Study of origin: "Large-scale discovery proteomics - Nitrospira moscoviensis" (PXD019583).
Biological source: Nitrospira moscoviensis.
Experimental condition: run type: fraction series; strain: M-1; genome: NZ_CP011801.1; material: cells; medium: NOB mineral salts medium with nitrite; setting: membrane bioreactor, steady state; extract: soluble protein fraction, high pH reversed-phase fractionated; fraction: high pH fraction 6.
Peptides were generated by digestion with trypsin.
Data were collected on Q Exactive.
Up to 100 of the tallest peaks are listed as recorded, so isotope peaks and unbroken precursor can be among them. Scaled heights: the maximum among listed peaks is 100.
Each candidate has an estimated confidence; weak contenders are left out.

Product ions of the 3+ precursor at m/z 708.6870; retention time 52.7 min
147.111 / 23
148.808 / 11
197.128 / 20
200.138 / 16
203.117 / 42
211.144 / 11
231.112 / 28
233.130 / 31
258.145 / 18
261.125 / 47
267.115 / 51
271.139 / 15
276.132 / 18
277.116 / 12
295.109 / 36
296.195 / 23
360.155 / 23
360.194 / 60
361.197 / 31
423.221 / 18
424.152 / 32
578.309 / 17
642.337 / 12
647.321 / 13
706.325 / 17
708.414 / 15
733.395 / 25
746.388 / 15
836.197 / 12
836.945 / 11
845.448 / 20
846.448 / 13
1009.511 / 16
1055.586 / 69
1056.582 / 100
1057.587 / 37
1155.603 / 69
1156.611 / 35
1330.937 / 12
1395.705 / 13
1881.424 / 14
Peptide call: M(+15.99)FEFQAAKPGTHQIVFEK
Conf.: good, 90%
Close rivals: none
Modifications: oxidation on M1 | Molecular formula: C98H146N24O27S | Precursor mass error: -5.6 ppm | Intensity explained: 33% | Source protein: Proteinase inhibitor I42 chagasin domain-containing protein (NITMOv2_4487, A0A0K2GIU6) | Organism: Nitrospira moscoviensis | Observed mass: 2123.039 Da | Order not fixed by the main ion series: M1-F2, F4-K8, P9-V15, F16-E17
Identified fragments:
147.111  y1
231.112  b2-CH4SO
258.145  y2-H2O
267.115  a2
271.139  internal QAA
295.109  b2
360.155  b3-CH4SO
423.221  y3
424.152  b3
578.309  y10 2+
1155.603  y10
1156.611  y10 isotope